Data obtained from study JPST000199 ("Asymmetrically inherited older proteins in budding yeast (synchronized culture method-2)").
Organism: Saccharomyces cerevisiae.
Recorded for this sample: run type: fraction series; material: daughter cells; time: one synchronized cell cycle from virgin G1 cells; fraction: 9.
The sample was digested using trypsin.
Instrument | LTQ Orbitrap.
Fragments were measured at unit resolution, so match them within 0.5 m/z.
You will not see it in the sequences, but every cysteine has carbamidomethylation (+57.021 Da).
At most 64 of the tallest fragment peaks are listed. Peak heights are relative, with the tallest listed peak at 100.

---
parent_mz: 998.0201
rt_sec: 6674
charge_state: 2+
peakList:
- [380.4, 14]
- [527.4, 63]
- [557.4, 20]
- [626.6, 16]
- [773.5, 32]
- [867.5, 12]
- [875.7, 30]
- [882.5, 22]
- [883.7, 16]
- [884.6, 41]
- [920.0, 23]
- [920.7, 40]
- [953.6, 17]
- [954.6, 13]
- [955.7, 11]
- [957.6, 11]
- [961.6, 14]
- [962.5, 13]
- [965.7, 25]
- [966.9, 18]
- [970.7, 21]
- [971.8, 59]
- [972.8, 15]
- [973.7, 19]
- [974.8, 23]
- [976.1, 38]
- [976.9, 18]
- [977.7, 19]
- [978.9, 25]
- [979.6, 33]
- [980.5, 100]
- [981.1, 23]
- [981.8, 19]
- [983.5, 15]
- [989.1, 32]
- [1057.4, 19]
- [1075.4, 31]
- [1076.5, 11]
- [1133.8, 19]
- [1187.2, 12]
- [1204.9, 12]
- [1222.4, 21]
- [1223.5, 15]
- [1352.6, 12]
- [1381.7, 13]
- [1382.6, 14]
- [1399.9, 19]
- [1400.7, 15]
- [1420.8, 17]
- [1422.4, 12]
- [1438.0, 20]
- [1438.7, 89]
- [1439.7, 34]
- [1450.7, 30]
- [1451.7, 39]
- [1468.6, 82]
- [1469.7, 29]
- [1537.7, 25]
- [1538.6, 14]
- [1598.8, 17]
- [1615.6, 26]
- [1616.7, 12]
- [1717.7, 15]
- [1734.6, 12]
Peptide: NITEVGTM[Oxidation]NVFFVFLNK[Label:13C(6)]
Confidence: 99%
Alternatives: none
Formula: C86[13C]6H141N21O26S
Calculated mass: 1994.0279 Da
Backbone bonds with an ion: 9 of 16
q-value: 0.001
Species: Saccharomyces cerevisiae
Measured neutral mass: 1994.026 Da
Fragment annotation:
380.4 y3+
527.4 y4+
557.4 b5+
773.5 y6+
884.6 y15++
920.7 y7+
989.1 precursor-H2O++
1057.4 b10-H2O+
1075.4 b10+
1076.5 b10+ 13C
1133.8 y9+
1222.4 b11+
1223.5 b11+ 13C
1352.6 b12-NH3+
1381.7 y11+
1438.7 y12+
1439.7 y12+ 13C
1450.7 b13-H2O+
1468.6 b13+
1469.7 b13+ 13C
1537.7 y13+
1538.6 y13+ 13C
1598.8 b14-NH3+
1615.6 b14+
1616.7 b14+ 13C